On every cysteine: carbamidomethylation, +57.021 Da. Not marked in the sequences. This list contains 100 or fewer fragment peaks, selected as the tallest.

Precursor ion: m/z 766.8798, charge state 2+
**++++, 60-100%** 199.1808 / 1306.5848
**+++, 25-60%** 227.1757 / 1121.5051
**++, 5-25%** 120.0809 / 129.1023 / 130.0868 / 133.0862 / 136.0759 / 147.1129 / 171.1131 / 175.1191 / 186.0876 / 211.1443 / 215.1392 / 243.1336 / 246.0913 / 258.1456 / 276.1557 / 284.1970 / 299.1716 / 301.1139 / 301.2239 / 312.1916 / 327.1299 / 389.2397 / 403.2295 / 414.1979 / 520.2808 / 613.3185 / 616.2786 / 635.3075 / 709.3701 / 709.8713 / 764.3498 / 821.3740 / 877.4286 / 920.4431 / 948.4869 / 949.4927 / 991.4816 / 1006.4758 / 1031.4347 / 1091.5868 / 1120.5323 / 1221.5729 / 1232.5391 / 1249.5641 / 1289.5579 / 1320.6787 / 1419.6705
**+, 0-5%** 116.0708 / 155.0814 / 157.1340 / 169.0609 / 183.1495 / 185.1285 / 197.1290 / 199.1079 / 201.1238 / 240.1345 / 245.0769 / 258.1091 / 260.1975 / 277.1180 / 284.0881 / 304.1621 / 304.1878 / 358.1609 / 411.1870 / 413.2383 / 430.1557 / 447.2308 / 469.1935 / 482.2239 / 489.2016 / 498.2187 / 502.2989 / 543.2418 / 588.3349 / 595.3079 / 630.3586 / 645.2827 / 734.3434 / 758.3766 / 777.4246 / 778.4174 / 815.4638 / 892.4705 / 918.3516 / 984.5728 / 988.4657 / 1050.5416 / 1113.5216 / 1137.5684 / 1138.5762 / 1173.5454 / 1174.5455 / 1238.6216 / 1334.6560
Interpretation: ILGQDELEDMIEK 0.99
Chemical formula: C65H109N15O25S | Calculated mass: 1531.7440 Da | Precursor mass error: +0.7 ppm | Precursor neutral mass: 1531.745 Da | Order not fixed by the main ion series: none
Explained peaks: {"129.10": "y(1)-H2O", "130.09": "y(1)-NH3", "147.11": "y(1)", "171.11": "int. LG", "186.09": "int. GQ", "199.18": "a(2)", "215.14": "int. EL-CO", "227.18": "b(2)", "243.13": "int. EL", "245.08": "int. DE", "258.15": "y(2)-H2O", "276.16": "y(2)", "284.20": "b(3)", "299.17": "int. LGQ", "301.11": "int. GQD", "358.16": "int. DEL", "389.24": "y(3)", "414.20": "int. LGQD", "430.16": "int. GQDE", "489.20": "int. LEDM", "520.28": "y(4)", "616.28": "y(10)-H2O++", "635.31": "y(5)", "645.28": "y(11)-NH3++", "764.35": "y(6)", "877.43": "y(7)", "988.47": "y(8)-H2O", "1006.48": "y(8)", "1121.51": "y(9)", "1232.54": "y(10)-NH3", "1249.56": "y(10)", "1289.56": "y(11)-NH3", "1306.58": "y(11)", "1419.67": "y(12)"}

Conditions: Origin (species): Synechocystis sp. PCC 6803 substr. GT-I. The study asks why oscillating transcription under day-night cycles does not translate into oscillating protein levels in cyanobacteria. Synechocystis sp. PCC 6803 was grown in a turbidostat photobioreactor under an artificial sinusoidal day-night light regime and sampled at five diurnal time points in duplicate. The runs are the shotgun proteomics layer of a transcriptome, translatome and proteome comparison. Experimental condition: strain: PCC 6803 substrain GT-I; material: cells; medium: BG-11; setting: turbidostat photobioreactor, artificial day-night light regime, 7% CO2. The proteins underwent trypsin digestion. Recorded with HCD fragmentation (instrument: Q Exactive HF).